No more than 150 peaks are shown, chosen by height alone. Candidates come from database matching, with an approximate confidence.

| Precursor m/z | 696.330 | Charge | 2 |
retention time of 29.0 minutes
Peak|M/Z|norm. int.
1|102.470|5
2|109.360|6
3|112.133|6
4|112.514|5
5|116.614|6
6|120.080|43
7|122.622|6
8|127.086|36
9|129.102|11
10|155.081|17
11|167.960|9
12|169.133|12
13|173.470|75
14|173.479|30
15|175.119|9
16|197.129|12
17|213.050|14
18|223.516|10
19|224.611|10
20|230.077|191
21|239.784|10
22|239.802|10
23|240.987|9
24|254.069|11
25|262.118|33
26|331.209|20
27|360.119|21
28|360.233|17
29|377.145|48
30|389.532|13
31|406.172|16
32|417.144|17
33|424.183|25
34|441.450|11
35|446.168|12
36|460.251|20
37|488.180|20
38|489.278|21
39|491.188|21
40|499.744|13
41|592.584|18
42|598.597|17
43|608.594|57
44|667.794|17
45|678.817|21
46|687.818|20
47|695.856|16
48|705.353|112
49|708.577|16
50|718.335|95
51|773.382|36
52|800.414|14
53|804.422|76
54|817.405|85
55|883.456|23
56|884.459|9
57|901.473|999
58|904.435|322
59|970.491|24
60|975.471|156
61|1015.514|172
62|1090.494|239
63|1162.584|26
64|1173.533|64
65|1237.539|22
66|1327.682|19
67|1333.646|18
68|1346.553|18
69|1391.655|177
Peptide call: DNFNPVSEERGK (very strong, 99%)
Modifications: none
Monoisotopic mass: 1390.6477 Da
Share of listed intensity explained: 55%
Backbone bonds with an ion: 7 of 11
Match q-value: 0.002
Protein's organism: Homo sapiens
Order not shown by the fragments: D1-N2, S7-E8, R10-K12
Peak annotations: 120.080 [immonium F], 129.102 [y1-H2O], 169.133 [internal PV-CO], 197.129 [internal PV], 213.050 [b2-NH3], 230.077 [b2], 262.118 [internal NF], 360.119 [b3-NH3], 360.233 [y3], 377.145 [b3], 489.278 [y4], 491.188 [b4], 499.744 [y9-NH3 2+], 687.818 [prec-NH3 2+], 705.353 [y6], 804.422 [y7], 883.456 [y8-H2O], 884.459 [y8-H2O iso1], 901.473 [y8], 1015.514 [y9], 1162.584 [y10], 1391.655 [prec]
Further peaks fit a co-eluting peptide: GPM[Oxidation]DASVEEEGVR/2 at m/z 696.31, with 155.081 [b2], 175.119 [y1], 331.209 [y3], 417.144 [b4], 460.251 [y4], 488.180 [b5], 718.335 [y6], 817.405 [y7], 904.435 [y8], 975.471 [y9], 1090.494 [y10], 1237.539 [y11]

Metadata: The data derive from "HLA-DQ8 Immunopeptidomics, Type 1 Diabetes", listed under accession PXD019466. In terms of species, the sample is from Homo sapiens. Sample details: material: B lymphoblastoid cells (EBV-transformed), HLA-DQ8 immunopurified peptides; extract: anti-HLA-DQ immunoaffinity, acid elution. The experiment did not involve protease digestion of the sample. Instrument: Orbitrap Fusion.